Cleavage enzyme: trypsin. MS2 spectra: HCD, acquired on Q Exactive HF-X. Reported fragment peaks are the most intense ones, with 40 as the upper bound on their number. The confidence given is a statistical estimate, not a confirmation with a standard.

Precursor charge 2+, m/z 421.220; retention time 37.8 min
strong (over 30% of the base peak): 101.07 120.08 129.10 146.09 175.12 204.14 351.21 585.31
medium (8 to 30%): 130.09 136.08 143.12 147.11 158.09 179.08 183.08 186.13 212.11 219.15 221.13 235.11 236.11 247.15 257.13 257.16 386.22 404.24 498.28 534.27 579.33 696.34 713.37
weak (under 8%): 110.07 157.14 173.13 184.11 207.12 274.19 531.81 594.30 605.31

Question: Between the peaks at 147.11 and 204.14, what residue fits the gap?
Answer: With a residue mass of 57.02, glycine (G) matches the gap of 57.03.

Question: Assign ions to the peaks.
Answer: 101.07: a(1)+, 120.08: imm(F), 129.10: y(1)-H2O+, 130.09: y(1)-NH3+, 147.11: y(1)+, 186.13: y(2)-H2O+, 204.14: y(2)+, 207.12: internal-SF-CO, 235.11: internal-SF, 257.13: b(2)+, 351.21: y(3)+, 498.28: y(4)+, 585.31: y(5)+, 696.34: y(6)-NH3+, 713.37: y(6)+

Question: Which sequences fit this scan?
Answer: (+57.02)-AQSFFGK
Estimated probability: 90%

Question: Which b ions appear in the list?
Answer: b2.

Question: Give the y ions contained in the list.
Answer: y1, y2, y3, y4, y5 and y6.

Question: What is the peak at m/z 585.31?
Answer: The peak at m/z 585.31 belongs to y(5)+, i.e. the last 5 residues (SFFGK), charge 1+.